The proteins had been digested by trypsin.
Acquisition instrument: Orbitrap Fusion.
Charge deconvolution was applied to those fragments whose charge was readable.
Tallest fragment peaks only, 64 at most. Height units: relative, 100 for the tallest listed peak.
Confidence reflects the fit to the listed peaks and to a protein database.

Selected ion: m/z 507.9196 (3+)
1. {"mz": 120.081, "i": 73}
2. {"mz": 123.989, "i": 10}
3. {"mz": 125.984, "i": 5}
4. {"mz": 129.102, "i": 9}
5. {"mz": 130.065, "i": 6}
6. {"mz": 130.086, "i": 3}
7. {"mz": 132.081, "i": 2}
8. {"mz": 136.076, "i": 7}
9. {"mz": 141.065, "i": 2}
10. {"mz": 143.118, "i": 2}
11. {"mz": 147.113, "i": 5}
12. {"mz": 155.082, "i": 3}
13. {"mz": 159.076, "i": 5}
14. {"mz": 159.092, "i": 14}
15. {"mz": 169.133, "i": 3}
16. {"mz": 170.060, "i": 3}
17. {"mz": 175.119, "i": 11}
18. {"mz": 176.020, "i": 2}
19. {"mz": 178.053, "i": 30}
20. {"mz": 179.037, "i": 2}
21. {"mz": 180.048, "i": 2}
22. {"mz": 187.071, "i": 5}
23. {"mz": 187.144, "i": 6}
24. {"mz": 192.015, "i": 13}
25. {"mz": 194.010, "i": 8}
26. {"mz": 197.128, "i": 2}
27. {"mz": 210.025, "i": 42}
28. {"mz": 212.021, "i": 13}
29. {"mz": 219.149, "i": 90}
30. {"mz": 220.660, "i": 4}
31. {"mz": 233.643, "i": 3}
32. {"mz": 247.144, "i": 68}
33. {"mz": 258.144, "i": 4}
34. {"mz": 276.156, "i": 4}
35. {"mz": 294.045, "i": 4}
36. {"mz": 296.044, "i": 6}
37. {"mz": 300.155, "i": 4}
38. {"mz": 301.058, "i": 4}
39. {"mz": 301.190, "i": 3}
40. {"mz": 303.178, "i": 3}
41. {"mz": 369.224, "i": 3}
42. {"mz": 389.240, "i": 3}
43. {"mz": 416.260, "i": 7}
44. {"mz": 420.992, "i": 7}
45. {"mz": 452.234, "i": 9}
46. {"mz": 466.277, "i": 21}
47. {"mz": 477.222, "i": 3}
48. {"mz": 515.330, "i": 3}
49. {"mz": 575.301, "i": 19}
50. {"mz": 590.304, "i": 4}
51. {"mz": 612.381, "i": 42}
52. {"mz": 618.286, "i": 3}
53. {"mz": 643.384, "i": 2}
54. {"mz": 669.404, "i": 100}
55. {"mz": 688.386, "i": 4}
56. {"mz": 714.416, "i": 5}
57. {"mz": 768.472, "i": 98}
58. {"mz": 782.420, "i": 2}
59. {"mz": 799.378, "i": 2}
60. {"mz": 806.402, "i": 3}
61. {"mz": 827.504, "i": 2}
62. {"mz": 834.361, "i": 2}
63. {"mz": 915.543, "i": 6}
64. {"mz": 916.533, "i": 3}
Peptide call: SEKESSWIGEIEK
Conf.: 0.90
Mods: none | Chemical formula: C66H104N16O25 | Calculated mass: 1520.7359 Da | Precursor mass error: +0.7 ppm | Cleavages seen: 5 of 12 | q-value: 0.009 | Residues whose order the peaks leave open: S1-W7, G9-E10
Assigned peaks:
1. {"mz": 120.081, "i": 73} [n/a]
2. {"mz": 123.989, "i": 10} [n/a]
3. {"mz": 125.984, "i": 5} [n/a]
4. {"mz": 129.102, "i": 9} [y1-H2O]
5. {"mz": 130.065, "i": 6} [n/a]
6. {"mz": 130.086, "i": 3} [y1-NH3]
7. {"mz": 132.081, "i": 2} [n/a]
8. {"mz": 136.076, "i": 7} [n/a]
9. {"mz": 141.065, "i": 2} [n/a]
10. {"mz": 143.118, "i": 2} [n/a]
11. {"mz": 147.113, "i": 5} [y1]
12. {"mz": 155.082, "i": 3} [n/a]
13. {"mz": 159.076, "i": 5} [n/a]
14. {"mz": 159.092, "i": 14} [immonium W]
15. {"mz": 169.133, "i": 3} [n/a]
16. {"mz": 170.060, "i": 3} [n/a]
17. {"mz": 175.119, "i": 11} [n/a]
18. {"mz": 176.020, "i": 2} [n/a]
19. {"mz": 178.053, "i": 30} [n/a]
20. {"mz": 179.037, "i": 2} [n/a]
21. {"mz": 180.048, "i": 2} [n/a]
22. {"mz": 187.071, "i": 5} [n/a]
23. {"mz": 187.144, "i": 6} [n/a]
24. {"mz": 192.015, "i": 13} [n/a]
25. {"mz": 194.010, "i": 8} [n/a]
26. {"mz": 197.128, "i": 2} [n/a]
27. {"mz": 210.025, "i": 42} [n/a]
28. {"mz": 212.021, "i": 13} [n/a]
29. {"mz": 219.149, "i": 90} [n/a]
30. {"mz": 220.660, "i": 4} [n/a]
31. {"mz": 233.643, "i": 3} [n/a]
32. {"mz": 247.144, "i": 68} [n/a]
33. {"mz": 258.144, "i": 4} [y2-H2O]
34. {"mz": 276.156, "i": 4} [y2]
35. {"mz": 294.045, "i": 4} [n/a]
36. {"mz": 296.044, "i": 6} [n/a]
37. {"mz": 300.155, "i": 4} [n/a]
38. {"mz": 301.058, "i": 4} [n/a]
39. {"mz": 301.190, "i": 3} [n/a]
40. {"mz": 303.178, "i": 3} [n/a]
41. {"mz": 369.224, "i": 3} [n/a]
42. {"mz": 389.240, "i": 3} [y3]
43. {"mz": 416.260, "i": 7} [n/a]
44. {"mz": 420.992, "i": 7} [n/a]
45. {"mz": 452.234, "i": 9} [n/a]
46. {"mz": 466.277, "i": 21} [n/a]
47. {"mz": 477.222, "i": 3} [n/a]
48. {"mz": 515.330, "i": 3} [n/a]
49. {"mz": 575.301, "i": 19} [y5]
50. {"mz": 590.304, "i": 4} [n/a]
51. {"mz": 612.381, "i": 42} [n/a]
52. {"mz": 618.286, "i": 3} [n/a]
53. {"mz": 643.384, "i": 2} [n/a]
54. {"mz": 669.404, "i": 100} [n/a]
55. {"mz": 688.386, "i": 4} [y6]
56. {"mz": 714.416, "i": 5} [n/a]
57. {"mz": 768.472, "i": 98} [n/a]
58. {"mz": 782.420, "i": 2} [n/a]
59. {"mz": 799.378, "i": 2} [n/a]
60. {"mz": 806.402, "i": 3} [n/a]
61. {"mz": 827.504, "i": 2} [n/a]
62. {"mz": 834.361, "i": 2} [b7]
63. {"mz": 915.543, "i": 6} [n/a]
64. {"mz": 916.533, "i": 3} [n/a]